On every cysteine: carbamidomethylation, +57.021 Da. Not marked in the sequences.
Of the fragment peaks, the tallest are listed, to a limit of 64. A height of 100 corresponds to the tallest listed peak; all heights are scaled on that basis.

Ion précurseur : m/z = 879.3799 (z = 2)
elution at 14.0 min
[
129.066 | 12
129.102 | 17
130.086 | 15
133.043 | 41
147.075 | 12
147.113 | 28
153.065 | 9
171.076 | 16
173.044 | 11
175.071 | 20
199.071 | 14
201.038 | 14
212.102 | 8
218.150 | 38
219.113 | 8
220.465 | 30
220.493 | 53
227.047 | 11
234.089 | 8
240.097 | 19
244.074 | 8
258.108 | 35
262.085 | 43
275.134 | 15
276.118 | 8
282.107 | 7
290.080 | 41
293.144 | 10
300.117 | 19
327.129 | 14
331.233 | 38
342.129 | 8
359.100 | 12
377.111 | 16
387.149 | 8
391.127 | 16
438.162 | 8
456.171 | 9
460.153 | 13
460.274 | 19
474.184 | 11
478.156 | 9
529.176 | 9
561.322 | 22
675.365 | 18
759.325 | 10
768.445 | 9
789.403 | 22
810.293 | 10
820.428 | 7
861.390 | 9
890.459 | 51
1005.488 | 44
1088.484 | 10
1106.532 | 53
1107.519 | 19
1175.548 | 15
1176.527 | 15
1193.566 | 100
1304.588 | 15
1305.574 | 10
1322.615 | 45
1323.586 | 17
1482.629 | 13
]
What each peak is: 147.113 -> y1 +K, 218.150 -> y2 +A, 331.233 -> y3 +L, 460.274 -> y4 +E, 561.322 -> y5 +T, 675.365 -> y6 +N, 789.403 -> y7 +N, 890.459 -> y8 +T, 1005.488 -> y9 +D, 1106.532 -> y10 +T, 1193.566 -> y11 +S, 1322.615 -> y12 +E, 1482.629 -> y13 +C, 175.071 -> b2 +SS, 276.118 -> b3 +T, 129.102 -> y1-H2O, 130.086 -> y1-NH3, 1175.548 -> y11-H2O, 1176.527 -> y11-NH3, 1304.588 -> y12-H2O, 1305.574 -> y12-NH3, 258.108 -> b3-H2O, 147.075 -> a2, 234.089 -> int(TC-CO), 244.074 -> int(TC-H2O), 262.085 -> int(TC), 290.080 -> int(CE), 359.100 -> int(CES-H2O), 377.111 -> int(CES), 391.127 -> int(TCE), 478.156 -> int(STCE), 133.043 -> imm C(cam)
Putative peptide: SSTCESTDTNNTELAK (confidence 0.99)
Modified residues: only the fixed ones; Precursor error: +1.8 ppm; Intensity explained: 66%; Cleavages seen: 14 of 15; Protein match: Uncharacterized protein STEVOR D100-2 (STEVOR D100-2, O96490); Protein positions: 139-154; Organism: Plasmodium falciparum; Neutral mass: 1756.745 Da; Order not shown by the fragments: none

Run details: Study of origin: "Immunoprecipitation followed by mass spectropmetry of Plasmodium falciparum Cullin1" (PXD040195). Species sampled: Plasmodium falciparum 3D7. Conditions of this sample: material: parasite lysate (asexual erythrocytic stages); genotype: GFP-expressing control; treatment: GFP-Trap immunoprecipitation; time: asynchronous culture; medium: RPMI 1640-albumax with human erythrocytes; extract: GFP-Trap eluate, in-gel tryptic digest. The protein sample was treated with trypsin for digestion. Precursors were fragmented using HCD; instrument: Q Exactive HF.